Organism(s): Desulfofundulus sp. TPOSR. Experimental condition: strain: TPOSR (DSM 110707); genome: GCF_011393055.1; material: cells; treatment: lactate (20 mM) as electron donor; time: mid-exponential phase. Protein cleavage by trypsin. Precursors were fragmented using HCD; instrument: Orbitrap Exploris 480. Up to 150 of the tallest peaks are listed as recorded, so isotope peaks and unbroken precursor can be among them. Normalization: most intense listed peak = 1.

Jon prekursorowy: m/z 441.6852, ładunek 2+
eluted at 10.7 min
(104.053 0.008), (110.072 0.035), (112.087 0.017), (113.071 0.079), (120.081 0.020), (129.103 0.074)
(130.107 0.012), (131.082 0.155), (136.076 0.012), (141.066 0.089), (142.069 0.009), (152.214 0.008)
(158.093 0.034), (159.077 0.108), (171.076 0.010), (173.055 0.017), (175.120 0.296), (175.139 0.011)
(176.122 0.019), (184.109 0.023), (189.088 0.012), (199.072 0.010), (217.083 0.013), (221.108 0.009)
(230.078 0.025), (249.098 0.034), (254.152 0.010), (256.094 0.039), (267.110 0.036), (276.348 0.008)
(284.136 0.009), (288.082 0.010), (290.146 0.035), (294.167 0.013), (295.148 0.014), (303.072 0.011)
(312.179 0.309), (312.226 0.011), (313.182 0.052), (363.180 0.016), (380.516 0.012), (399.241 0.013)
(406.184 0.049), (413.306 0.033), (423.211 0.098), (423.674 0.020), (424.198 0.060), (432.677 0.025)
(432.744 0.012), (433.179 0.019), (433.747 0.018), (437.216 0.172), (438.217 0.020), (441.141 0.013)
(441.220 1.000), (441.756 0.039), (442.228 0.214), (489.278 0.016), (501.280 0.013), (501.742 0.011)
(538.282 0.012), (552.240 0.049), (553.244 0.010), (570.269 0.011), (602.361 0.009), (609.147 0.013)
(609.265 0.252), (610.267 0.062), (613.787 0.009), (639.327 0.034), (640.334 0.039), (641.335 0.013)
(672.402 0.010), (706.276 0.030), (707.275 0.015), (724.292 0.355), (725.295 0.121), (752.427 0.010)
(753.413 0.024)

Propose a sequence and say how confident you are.
GTDGDFDR
Est. probability: 99%
Other candidates: nothing close

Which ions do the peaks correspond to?
y1 = 175.12, y2 = 290.15, y3 = 437.22, y4 = 552.24, y5 = 609.27, y6 = 724.29, b2 = 159.08, y1-NH3 = 158.09, y6-H2O = 706.28, b2-H2O = 141.07, b3-H2O = 256.09, a2 = 131.08, prec-H2O^2 = 432.68, int DG = 173.06, int TD-CO = 189.09, int TD-H2O = 199.07, int TD = 217.08, int DGD = 288.08, imm R-NH3 = 112.09, imm F = 120.08, b2-H2O M+1 = 142.07, y1 M+1 = 176.12, prec-H2O^2 M+1 = 433.18, y3 M+1 = 438.22, y4 M+1 = 553.24, y5 M+1 = 610.27, y6-H2O M+1 = 707.28, y6 M+1 = 725.30

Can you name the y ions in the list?
y1, y2, y3, y4, y5 and y6.